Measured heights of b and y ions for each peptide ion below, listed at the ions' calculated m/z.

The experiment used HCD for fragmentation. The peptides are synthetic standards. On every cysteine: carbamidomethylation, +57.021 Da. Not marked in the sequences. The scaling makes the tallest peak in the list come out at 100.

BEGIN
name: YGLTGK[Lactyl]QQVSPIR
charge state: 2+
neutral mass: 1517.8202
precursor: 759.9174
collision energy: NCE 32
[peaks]
175.119 -> 31 "y1"; 221.092 -> 44 "b2"; 288.203 -> 9 "y2";
334.176 -> 22 "b3"; 350.211 -> 1 "y6++"; 385.256 -> 68 "y3";
414.240 -> 2 "y7++"; 435.224 -> 12 "b4"; 472.288 -> 100 "y4";
492.245 -> 5 "b5"; 514.298 -> 5 "y8++"; 542.809 -> 3 "y9++";
567.793 -> 1 "b10++"; 571.356 -> 34 "y5"; 593.333 -> 10 "y10++";
649.875 -> 5 "y11++"; 678.386 -> 3 "y12++"; 692.361 -> 10 "b6";
699.415 -> 46 "y6"; 820.420 -> 4 "b7"; 827.473 -> 80 "y7";
948.479 -> 3 "b8"; 1027.589 -> 26 "y8"; 1047.547 -> 2 "b9";
1084.611 -> 80 "y9"; 1134.579 -> 2 "b10"; 1185.659 -> 51 "y10";
1231.632 -> 1 "b11"; 1298.743 -> 3 "y11"; 1344.716 -> 1 "b12";
1355.764 -> 2 "y12"
END

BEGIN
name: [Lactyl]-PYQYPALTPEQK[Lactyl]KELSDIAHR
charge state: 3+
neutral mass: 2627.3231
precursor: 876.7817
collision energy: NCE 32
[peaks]
170.081 -> 100 "b1"; 175.119 -> 29 "y1"; 312.178 -> 11 "y2";
333.145 -> 52 "b2"; 383.215 -> 22 "y3"; 461.203 -> 41 "b3";
496.299 -> 17 "y4"; 611.326 -> 3 "y5"; 624.266 -> 13 "b4";
698.358 -> 8 "y6"; 698.881 -> 3 "y11++"; 721.319 -> 1 "b5";
763.402 -> 3 "y12++"; 792.356 -> 1 "b6"; 811.442 -> 10 "y7";
811.928 -> 31 "y13++"; 862.452 -> 15 "y14++"; 905.440 -> 3 "b7";
918.994 -> 5 "y15++"; 940.485 -> 7 "y8"; 954.513 -> 7 "y16++";
1003.039 -> 100 "y17++"; 1006.488 -> 2 "b8"; 1009.509 -> 3 "b16++";
1084.571 -> 18 "y18++"; 1123.565 -> 3 "b18++"; 1230.132 -> 1 "y20++";
1232.583 -> 1 "b10"; 1268.696 -> 2 "y10"; 1396.754 -> 1 "y11";
1525.797 -> 1 "y12"; 1622.850 -> 15 "y13"; 1723.897 -> 2 "y14"
END

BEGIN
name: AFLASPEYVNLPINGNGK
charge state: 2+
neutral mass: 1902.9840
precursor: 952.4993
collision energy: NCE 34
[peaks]
147.113 -> 15 "y1"; 204.134 -> 16 "y2"; 219.113 -> 100 "b2";
318.177 -> 5 "y3"; 332.197 -> 61 "b3"; 375.199 -> 25 "y4";
403.234 -> 9 "b4"; 489.242 -> 13 "y5"; 490.266 -> 8 "b5";
716.361 -> 21 "b7"
END

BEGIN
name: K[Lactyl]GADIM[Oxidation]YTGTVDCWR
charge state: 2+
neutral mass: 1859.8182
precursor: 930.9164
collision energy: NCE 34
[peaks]
175.119 -> 22 "y1"; 258.145 -> 39 "b2"; 329.182 -> 86 "b3";
361.198 -> 11 "y2"; 444.209 -> 100 "b4"; 557.293 -> 11 "b5";
704.328 -> 6 "b6"; 893.393 -> 15 "y7"; 1660.709 -> 4 "y14"
END

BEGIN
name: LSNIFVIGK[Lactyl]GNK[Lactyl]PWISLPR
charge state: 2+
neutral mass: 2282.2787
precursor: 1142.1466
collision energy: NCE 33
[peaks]
175.119 -> 8 "y1"; 201.123 -> 4 "b2"; 272.172 -> 24 "y2";
315.166 -> 30 "b3"; 385.256 -> 9 "y3"; 428.250 -> 13 "b4";
472.288 -> 29 "y4"; 575.319 -> 9 "b5"; 585.372 -> 8 "y5";
674.387 -> 13 "b6"; 771.451 -> 3 "y6"; 787.471 -> 3 "b7";
868.504 -> 51 "y7"; 1044.609 -> 2 "b9"; 1068.620 -> 11 "y8";
1182.663 -> 11 "y9"; 1239.684 -> 59 "y10"; 1439.801 -> 19 "y11";
1496.822 -> 100 "y12"; 1609.906 -> 61 "y13"; 1708.974 -> 24 "y14";
1856.043 -> 17 "y15"
END

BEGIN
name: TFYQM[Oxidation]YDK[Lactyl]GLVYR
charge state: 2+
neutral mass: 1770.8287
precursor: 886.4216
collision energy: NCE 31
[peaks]
175.119 -> 78 "y1"; 249.123 -> 100 "b2"; 338.182 -> 47 "y2";
412.187 -> 24 "b3"; 437.251 -> 44 "y3"; 540.245 -> 8 "b4";
543.285 -> 3 "y8++"; 550.335 -> 4 "y4"; 607.356 -> 58 "y5";
616.803 -> 4 "y9++"; 680.832 -> 20 "y10++"; 687.281 -> 13 "b5";
762.364 -> 17 "y11++"; 799.366 -> 3 "b12++"; 807.472 -> 56 "y6";
850.344 -> 3 "b6"; 922.499 -> 50 "y7"; 1085.563 -> 62 "y8";
1165.487 -> 2 "b8"; 1222.509 -> 10 "b9"; 1232.598 -> 42 "y9";
1360.657 -> 16 "y10"; 1523.720 -> 6 "y11"
END

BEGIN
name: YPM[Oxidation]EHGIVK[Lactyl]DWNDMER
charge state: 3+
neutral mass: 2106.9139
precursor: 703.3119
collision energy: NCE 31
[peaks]
175.119 -> 100 "y1"; 261.123 -> 2 "b2"; 304.162 -> 16 "y2";
332.640 -> 1 "y5++"; 337.634 -> 16 "b5++"; 366.145 -> 20 "b6++";
408.159 -> 4 "b3"; 422.687 -> 15 "b7++"; 425.679 -> 5 "y6++";
435.202 -> 31 "y3"; 472.221 -> 12 "b8++"; 537.201 -> 2 "b4";
550.229 -> 45 "y4"; 583.251 -> 18 "y8++"; 629.792 -> 4 "b10++";
632.785 -> 13 "y9++"; 664.272 -> 78 "y5"; 674.260 -> 6 "b5";
689.327 -> 2 "y10++"; 731.282 -> 29 "b6"; 786.367 -> 1 "y12++";
844.366 -> 28 "b7"; 850.351 -> 93 "y6"; 850.888 -> 1 "y13++";
924.406 -> 11 "y14++"; 943.434 -> 33 "b8"; 965.378 -> 91 "y7";
972.933 -> 13 "y15++"; 1143.550 -> 1 "b9"; 1165.494 -> 40 "y8";
1258.577 -> 6 "b10"; 1264.563 -> 11 "y9"; 1377.647 -> 1 "y10";
1434.668 -> 8 "y11"; 1571.727 -> 1 "y12"; 1700.770 -> 1 "y13"
END

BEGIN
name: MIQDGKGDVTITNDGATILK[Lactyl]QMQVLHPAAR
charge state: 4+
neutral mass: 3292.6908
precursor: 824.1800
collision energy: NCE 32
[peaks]
175.119 -> 28 "y1"; 245.132 -> 19 "b2"; 246.156 -> 8 "y2";
317.193 -> 1 "y3"; 365.681 -> 2 "b7++"; 373.190 -> 11 "b3";
414.246 -> 100 "y4"; 423.195 -> 2 "b8++"; 446.262 -> 12 "y8++";
488.217 -> 15 "b4"; 511.782 -> 2 "y9++"; 523.253 -> 10 "b10++";
545.239 -> 10 "b5"; 551.305 -> 22 "y5"; 630.319 -> 2 "b12++";
664.389 -> 22 "y6"; 673.334 -> 3 "b6"; 675.869 -> 10 "y11++";
687.340 -> 3 "b13++"; 730.355 -> 2 "b7"; 732.411 -> 5 "y12++";
763.457 -> 18 "y7"; 788.953 -> 7 "y13++"; 839.477 -> 21 "y14++";
844.421 -> 13 "b23+++"; 845.382 -> 8 "b8"; 874.462 -> 6 "y24+++";
891.516 -> 18 "y8"; 903.506 -> 36 "y16++"; 915.949 -> 1 "b18++";
944.451 -> 4 "b9"; 961.020 -> 2 "y17++"; 972.491 -> 3 "b19++";
1018.041 -> 19 "y18++"; 1022.556 -> 17 "y9"; 1045.498 -> 42 "b10";
1068.565 -> 3 "y19++"; 1072.549 -> 1 "b20++"; 1125.107 -> 7 "y20++";
1136.578 -> 4 "b21++"; 1150.615 -> 13 "y10"; 1158.582 -> 6 "b11";
1259.630 -> 8 "b12"; 1350.731 -> 25 "y11"; 1403.748 -> 2 "y26++";
1463.815 -> 2 "y12"; 1488.700 -> 4 "b14"; 1616.758 -> 3 "b16"
END

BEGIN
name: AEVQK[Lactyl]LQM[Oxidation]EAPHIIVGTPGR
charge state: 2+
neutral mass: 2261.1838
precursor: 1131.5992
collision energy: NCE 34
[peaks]
175.119 -> 17 "y1"; 201.087 -> 27 "b2"; 232.140 -> 4 "y2";
300.155 -> 16 "b3"; 329.193 -> 42 "y3"; 428.214 -> 14 "b4";
430.241 -> 10 "y4"; 487.262 -> 68 "y5"; 586.331 -> 41 "y6";
628.330 -> 36 "b5"; 699.415 -> 56 "y7"; 741.414 -> 13 "b6";
812.499 -> 15 "y8"; 869.473 -> 6 "b7"; 949.558 -> 8 "y9";
1046.611 -> 100 "y10"; 1117.648 -> 42 "y11"; 1216.588 -> 6 "b10";
1246.690 -> 33 "y12"; 1393.726 -> 17 "y13"; 1450.699 -> 8 "b12";
1521.784 -> 14 "y14"; 1563.784 -> 6 "b13"; 1634.868 -> 12 "y15";
1934.005 -> 5 "b17"
END

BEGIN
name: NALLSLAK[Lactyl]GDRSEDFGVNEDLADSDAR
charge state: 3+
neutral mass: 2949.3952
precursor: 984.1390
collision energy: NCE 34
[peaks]
175.119 -> 83 "y1"; 186.087 -> 40 "b2"; 246.156 -> 67 "y2";
299.171 -> 100 "b3"; 361.183 -> 39 "y3"; 412.255 -> 22 "b4";
448.215 -> 37 "y4"; 499.287 -> 14 "b5"; 563.242 -> 13 "y5";
634.279 -> 21 "y6"; 747.363 -> 34 "y7"; 948.422 -> 13 "y17++";
1105.476 -> 27 "y10"; 1134.504 -> 13 "y20++"; 1252.101 -> 22 "b23++";
1261.566 -> 32 "y12"; 1270.081 -> 43 "y23++"; 1326.623 -> 25 "y24++";
1408.634 -> 27 "y13"
END